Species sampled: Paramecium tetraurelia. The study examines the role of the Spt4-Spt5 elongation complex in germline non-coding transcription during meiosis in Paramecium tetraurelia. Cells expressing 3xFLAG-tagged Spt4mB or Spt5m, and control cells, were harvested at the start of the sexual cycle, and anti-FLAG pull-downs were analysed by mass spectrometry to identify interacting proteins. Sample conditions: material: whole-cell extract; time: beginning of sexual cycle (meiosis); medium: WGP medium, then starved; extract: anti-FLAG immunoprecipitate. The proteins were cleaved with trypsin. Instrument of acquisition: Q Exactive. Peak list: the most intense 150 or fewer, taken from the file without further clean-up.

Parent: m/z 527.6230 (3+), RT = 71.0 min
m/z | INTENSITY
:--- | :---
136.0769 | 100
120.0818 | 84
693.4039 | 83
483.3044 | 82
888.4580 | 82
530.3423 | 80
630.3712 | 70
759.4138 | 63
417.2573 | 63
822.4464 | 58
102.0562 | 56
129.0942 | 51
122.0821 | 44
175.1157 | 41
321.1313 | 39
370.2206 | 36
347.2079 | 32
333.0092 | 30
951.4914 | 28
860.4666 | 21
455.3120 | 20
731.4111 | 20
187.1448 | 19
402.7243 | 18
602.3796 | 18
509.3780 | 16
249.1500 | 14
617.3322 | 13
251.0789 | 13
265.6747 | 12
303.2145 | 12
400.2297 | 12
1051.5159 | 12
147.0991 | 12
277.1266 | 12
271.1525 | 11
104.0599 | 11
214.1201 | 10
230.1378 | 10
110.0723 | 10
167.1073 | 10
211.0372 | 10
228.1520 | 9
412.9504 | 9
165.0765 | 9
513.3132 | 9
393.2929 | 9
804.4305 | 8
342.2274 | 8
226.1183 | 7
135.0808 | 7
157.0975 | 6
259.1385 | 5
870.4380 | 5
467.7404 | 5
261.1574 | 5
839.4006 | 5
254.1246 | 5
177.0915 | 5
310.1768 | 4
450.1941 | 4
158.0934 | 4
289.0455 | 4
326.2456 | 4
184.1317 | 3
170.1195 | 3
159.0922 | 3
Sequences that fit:
* NRVIFEEYLNKR [0.99]
Modifications: none | Chemical formula: C71H113N21O20 | Calculated mass: 1579.8471 Da | Mass error: +0.1 ppm | Matched intensity: 69% | Backbone bonds with an ion: 9 of 11 | Precursor neutral mass: 1579.847 Da
Ion assignments: 303.2145 y2, 417.2573 y3, 530.3423 y4, 265.6747 y4(2+), 693.4039 y5, 347.2079 y5(2+), 822.4464 y6, 951.4914 y7, 271.1525 b2, 136.0769 b2(2+), 370.2206 b3, 483.3044 b4, 630.3712 b5, 759.4138 b6, 888.4580 b7, 1051.5159 b8, 158.0934 y1-NH3, 400.2297 y3-NH3, 513.3132 y4-NH3, 804.4305 y6-H2O, 402.7243 y6-H2O(2+), 467.7404 y7-NH3(2+), 254.1246 b2-NH3, 870.4380 b7-H2O, 342.2274 a3, 455.3120 a4, 602.3796 a5, 860.4666 a7, 102.0562 immonium E, 120.0818 immonium F